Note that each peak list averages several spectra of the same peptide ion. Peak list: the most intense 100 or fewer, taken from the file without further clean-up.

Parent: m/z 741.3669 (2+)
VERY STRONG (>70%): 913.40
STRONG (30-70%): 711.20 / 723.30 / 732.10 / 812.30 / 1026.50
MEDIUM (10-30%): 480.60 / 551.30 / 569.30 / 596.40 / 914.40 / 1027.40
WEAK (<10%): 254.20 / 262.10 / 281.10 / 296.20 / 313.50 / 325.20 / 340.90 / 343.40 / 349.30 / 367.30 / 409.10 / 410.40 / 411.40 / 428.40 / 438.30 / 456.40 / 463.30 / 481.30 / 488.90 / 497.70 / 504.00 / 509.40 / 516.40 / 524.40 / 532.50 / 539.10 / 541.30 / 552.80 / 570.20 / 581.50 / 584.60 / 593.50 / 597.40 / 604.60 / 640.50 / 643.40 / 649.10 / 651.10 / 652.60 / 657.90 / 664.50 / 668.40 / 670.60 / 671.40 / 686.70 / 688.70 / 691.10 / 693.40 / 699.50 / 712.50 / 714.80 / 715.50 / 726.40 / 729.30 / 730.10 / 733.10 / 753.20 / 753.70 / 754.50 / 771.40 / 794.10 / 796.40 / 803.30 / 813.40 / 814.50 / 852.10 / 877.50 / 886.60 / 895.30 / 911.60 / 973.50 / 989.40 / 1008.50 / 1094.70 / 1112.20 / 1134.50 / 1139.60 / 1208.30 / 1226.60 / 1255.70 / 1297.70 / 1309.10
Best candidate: LAASLITTDSC(cam)SSR
Assignment confidence: 99%
Mods: carbamidomethylation on C11
Theoretical neutral mass: 1480.7192 Da
Share of listed intensity explained: 62%
Bond coverage: 11 of 13
Protein's organism: Schizosaccharomyces pombe
Order taken from the database: L1-A2, S13-R14
Identified fragments: y2 at 262.10 | b4-18 at 325.20 | b4 at 343.40 | y3 at 349.30 | a5 at 428.40 | b5-18 at 438.30 | b5 at 456.40 | y4 at 509.40 | b6-18 at 551.30 | b6 at 569.30 | b6+i at 570.20 | y5 at 596.40 | y5+i at 597.40 | b7 at 670.60 | b7+i at 671.40 | y6-18 at 693.40 | y6 at 711.20 | precursor-18^2 at 732.10 | b8 at 771.40 | y7 at 812.30 | y7+i at 813.40 | b9 at 886.60 | y8 at 913.40 | y8+i at 914.40 | b10 at 973.50 | y9-18 at 1008.50 | y9 at 1026.50 | y9+i at 1027.40 | y10 at 1139.60 | y11 at 1226.60 | y12 at 1297.70

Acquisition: The material is from Schizosaccharomyces pombe. How were the ions fragmented? By CID. Expect fragment mass errors of up to 0.5 m/z.